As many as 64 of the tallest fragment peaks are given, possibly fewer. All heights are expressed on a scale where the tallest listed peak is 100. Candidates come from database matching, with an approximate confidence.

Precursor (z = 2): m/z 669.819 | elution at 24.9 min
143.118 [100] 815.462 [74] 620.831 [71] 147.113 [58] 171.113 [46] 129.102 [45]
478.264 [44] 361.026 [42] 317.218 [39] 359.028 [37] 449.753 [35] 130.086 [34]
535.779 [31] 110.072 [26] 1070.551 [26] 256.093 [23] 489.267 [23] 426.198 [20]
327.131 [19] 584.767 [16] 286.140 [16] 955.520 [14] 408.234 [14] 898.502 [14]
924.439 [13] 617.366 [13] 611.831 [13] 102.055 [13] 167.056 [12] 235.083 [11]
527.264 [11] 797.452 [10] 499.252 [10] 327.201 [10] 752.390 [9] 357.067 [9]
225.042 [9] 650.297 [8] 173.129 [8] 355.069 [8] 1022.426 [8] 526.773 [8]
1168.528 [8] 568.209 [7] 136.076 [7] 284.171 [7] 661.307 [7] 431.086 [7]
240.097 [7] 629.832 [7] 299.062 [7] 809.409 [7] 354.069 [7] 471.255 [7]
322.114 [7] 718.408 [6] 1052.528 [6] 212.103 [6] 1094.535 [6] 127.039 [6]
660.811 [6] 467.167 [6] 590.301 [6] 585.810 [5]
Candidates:
1. AVDGT[Phospho]PTKGDGLK | almost certain, 99%
Formula: C53H92N15O23P
Backbone bonds with an ion: 8 of 12
Taxon: Drosophila melanogaster
Precursor neutral mass: 1337.623 Da
Order not shown by the fragments: A1-V2, G4-T5, G9-D10, G11-L12
Peaks accounted for: a2 = 143.118, y8 = 815.462, parent-98(2+) = 620.831, y1 = 147.113, b2 = 171.113, y1-18 = 129.102, y10-98(2+) = 478.264, y3 = 317.218, y9-98(2+) = 449.753, y1-17 = 130.086, y11-98(2+) = 535.779, y11-98 = 1070.551, y5 = 489.267, b5-98 = 426.198, y11(2+) = 584.767, b3 = 286.140, y10-98 = 955.520, y8(2+) = 408.234, y9-98 = 898.502, b10-98 = 924.439, y6 = 617.366, y8-18 = 797.452, internal-PTKGD = 499.252, internal-PTK = 327.201, b8-98 = 752.390, b10 = 1022.426, y11 = 1168.528, parent-17(2+) = 661.307, b9-98 = 809.409, internal-DGT[Phospho] = 354.069, y5-18 = 471.255, y7 = 718.408, parent-18(2+) = 660.811

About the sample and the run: The sample originates from Drosophila melanogaster. The proteins underwent trypsin digestion. Acquired on Q Exactive with HCD.